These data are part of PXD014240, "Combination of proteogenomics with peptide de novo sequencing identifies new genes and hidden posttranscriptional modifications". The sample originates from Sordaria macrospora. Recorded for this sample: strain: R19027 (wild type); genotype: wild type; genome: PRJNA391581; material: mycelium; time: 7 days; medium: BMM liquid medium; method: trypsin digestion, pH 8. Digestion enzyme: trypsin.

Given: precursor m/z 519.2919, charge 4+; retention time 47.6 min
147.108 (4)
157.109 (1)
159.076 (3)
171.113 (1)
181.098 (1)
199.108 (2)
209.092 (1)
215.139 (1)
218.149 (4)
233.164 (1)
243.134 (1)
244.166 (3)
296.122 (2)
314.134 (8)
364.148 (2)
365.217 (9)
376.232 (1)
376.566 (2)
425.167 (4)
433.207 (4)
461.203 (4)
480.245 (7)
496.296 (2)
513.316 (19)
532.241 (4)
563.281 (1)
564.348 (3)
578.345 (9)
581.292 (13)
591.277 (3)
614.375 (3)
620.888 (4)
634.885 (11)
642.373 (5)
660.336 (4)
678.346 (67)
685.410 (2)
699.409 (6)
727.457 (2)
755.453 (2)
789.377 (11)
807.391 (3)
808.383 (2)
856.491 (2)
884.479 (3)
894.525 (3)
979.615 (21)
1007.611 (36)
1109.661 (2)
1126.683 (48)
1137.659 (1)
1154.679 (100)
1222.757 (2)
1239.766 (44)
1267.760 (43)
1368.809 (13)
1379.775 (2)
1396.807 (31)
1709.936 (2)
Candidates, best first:
- RKLDARPGLFLEPTDFAK - 0.99
Formula: C95H152N26O26 | Calculated mass: 2073.1371 Da | Precursor mass error: +0.7 ppm | Intensity explained: 85% | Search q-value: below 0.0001 | Taxon: Sordaria macrospora
Peak annotations:
1154.679  b10
678.346  y6
1126.683  a10
1239.766  a11
1267.760  b11
1007.611  b9
1396.807  b12
979.615  a9
513.316  b4
1368.809  a12
581.292  y5
789.377  y7-H2O
365.217  y3
314.134  int. PTD
480.245  y4
461.203  int. PTDF
532.241  int. PTDFA
660.336  y6-H2O
218.149  y2
894.525  b8
807.391  y7
296.122  int. PTD-H2O
1709.936  b15
199.108  int. PT
364.148  int. TDF
1379.775  b12-NH3
215.139  int. LE-CO
563.281  y5-H2O
171.113  int. GL
1137.659  b10-NH3
181.098  int. PT-H2O
243.134  int. LE